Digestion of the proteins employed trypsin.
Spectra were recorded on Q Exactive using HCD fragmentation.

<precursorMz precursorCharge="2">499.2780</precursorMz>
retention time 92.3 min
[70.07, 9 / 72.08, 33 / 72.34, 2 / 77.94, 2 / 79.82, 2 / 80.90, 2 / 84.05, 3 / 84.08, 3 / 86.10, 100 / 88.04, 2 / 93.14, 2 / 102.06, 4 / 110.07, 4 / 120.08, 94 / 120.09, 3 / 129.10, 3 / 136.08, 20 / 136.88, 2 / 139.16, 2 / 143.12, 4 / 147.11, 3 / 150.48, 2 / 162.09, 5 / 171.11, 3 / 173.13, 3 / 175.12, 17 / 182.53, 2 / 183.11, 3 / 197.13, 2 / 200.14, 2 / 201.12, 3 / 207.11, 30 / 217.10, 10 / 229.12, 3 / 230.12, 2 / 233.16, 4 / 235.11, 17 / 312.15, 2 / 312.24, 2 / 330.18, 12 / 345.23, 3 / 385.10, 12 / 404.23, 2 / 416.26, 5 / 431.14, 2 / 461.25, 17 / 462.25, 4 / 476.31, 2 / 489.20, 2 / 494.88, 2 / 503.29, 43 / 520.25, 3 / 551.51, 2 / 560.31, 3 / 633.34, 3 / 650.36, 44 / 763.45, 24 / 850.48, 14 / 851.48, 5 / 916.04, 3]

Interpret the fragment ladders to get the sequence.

From precursor m/z 499.2780 and charge 2+, the neutral mass comes to 996.541 Da.

Beginning at water plus a proton (19.018), read the y ions from the C-terminus:
y1 175.12: +156.10 = R
y3 345.23: +170.11 = a mass that would fit A + V, or G + L/I
y4 416.26: +71.03 = A
y5 503.29: +87.03 = S
y6 650.36: +147.07 = F
y7 763.45: +113.09 = L/I
y8 850.48: +87.03 = S
From the last y ion to the intact peptide (MH+): 147.07 = F

From these steps alone: FSLFSA[170.11 Da]R. L is written for L/I.

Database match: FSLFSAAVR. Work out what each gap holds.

AV weighs 170.106, for the gap of 170.11.
Total: 996.539 Da calculated, 996.541 Da from the precursor.

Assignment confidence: 99%
Fragment matches:
m/z 72.08: V immonium
m/z 86.10: L/I immonium
m/z 120.08: F immonium
m/z 143.12: int AV-CO
m/z 171.11: int AV
m/z 173.13: int SL-CO
m/z 175.12: y1
m/z 183.11: int SL-H2O
m/z 201.12: int SL
m/z 207.11: a2
m/z 217.10: b2-H2O
m/z 235.11: b2
m/z 330.18: b3-H2O
m/z 345.23: y3
m/z 416.26: y4
m/z 503.29: y5
m/z 633.34: y6-NH3
m/z 650.36: y6
m/z 763.45: y7
m/z 850.48: y8